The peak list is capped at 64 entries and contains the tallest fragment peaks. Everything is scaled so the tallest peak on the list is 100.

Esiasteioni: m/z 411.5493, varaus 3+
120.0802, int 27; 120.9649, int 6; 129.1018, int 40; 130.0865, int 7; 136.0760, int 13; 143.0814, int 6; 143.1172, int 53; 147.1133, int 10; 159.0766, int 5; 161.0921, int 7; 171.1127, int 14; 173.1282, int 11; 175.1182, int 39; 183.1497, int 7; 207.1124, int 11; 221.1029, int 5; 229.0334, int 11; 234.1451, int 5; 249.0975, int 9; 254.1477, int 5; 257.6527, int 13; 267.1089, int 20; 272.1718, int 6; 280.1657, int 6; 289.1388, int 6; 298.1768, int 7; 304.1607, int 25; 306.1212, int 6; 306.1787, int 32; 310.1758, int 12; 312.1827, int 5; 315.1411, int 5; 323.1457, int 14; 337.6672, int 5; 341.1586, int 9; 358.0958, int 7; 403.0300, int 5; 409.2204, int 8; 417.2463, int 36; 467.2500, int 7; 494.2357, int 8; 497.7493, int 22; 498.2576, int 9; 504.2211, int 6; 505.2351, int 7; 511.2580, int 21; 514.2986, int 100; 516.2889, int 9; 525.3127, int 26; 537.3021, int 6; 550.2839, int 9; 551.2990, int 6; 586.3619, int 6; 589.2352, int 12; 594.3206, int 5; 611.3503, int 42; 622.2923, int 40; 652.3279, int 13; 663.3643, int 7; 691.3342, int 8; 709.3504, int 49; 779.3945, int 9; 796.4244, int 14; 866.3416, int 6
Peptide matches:
* GLEHGQPPIER (99%)
Formula: C53H85N17O17
Monoisotopic mass: 1231.6309 Da
Cleavages seen: 9 of 10
Protein: Ubiquitin carboxyl-terminal hydrolase 11 (USP11, P51784)
Protein positions: 171-181
Protein's organism: Homo sapiens
Stretches of unproven order: G1-L2
Fragment ions: 143.12 [a2], 171.11 [b2], 175.12 [y1], 249.10 [int(EH-H2O)], 257.65 [y4^2], 267.11 [int(EH)], 304.16 [y2], 306.18 [y5^2], 323.15 [int(HGQ)], 417.25 [y3], 467.25 [y8^2], 494.24 [b5], 514.30 [y4], 594.32 [y5-NH3], 611.35 [y5], 622.29 [b6], 796.42 [y7]

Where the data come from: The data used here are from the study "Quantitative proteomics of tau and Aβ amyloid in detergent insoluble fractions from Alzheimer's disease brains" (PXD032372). The specimen is from Homo sapiens. Sample details: material: frontal cortex; clinical group: Alzheimer's disease. For digestion, trypsin was used. Precursors were fragmented using HCD; instrument: Orbitrap Eclipse.